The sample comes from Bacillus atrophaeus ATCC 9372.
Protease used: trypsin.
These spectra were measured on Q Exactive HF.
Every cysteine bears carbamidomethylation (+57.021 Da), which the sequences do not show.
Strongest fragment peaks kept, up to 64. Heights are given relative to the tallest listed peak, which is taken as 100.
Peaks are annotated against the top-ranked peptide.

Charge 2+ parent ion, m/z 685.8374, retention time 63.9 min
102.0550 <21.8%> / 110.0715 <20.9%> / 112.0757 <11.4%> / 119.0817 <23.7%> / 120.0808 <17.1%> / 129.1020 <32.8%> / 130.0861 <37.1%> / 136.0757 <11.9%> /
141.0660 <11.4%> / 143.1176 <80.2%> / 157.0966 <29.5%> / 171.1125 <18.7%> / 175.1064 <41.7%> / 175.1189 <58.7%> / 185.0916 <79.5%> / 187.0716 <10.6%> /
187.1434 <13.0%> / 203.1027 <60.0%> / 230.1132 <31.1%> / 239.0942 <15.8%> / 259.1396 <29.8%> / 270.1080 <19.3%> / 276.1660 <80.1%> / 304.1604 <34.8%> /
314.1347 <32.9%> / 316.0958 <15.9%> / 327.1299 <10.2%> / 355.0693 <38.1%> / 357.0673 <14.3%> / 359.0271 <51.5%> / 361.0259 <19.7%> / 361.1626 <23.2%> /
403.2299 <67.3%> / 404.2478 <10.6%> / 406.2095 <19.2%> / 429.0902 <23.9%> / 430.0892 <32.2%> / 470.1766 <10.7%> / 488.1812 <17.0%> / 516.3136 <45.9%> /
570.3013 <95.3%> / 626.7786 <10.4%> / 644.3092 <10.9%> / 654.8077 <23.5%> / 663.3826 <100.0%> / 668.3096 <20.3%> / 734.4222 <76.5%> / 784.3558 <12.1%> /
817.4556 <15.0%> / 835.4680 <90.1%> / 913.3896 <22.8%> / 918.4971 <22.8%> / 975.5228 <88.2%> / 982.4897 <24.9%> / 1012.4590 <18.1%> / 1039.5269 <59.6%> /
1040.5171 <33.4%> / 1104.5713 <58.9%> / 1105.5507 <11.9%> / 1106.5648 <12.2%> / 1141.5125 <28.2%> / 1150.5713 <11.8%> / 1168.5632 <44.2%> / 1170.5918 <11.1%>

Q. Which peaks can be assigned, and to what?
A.
| m/z | ion |
|---|---|
| 175.1189 | y1 |
| 304.1604 | y2 |
| 403.2299 | y3 |
| 516.3136 | y4 |
| 663.3826 | y5 |
| 734.4222 | y6 |
| 835.4680 | y7 |
| 1039.5269 | y9 |
| 1168.5632 | y10 |
| 203.1027 | b2 |
| 817.4556 | y7-H2O |
| 975.5228 | y9-CH4SO |
| 1104.5713 | y10-CH4SO |
| 185.0916 | b2-H2O |
| 314.1347 | b3-H2O |
| 175.1064 | a2 |
| 187.0716 | internal EG |
| 102.0550 | imm(E) |
| 120.0808 | imm(F) |

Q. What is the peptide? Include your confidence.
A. TTEGM[Oxidation]TAFIVER
P(correct): 0.99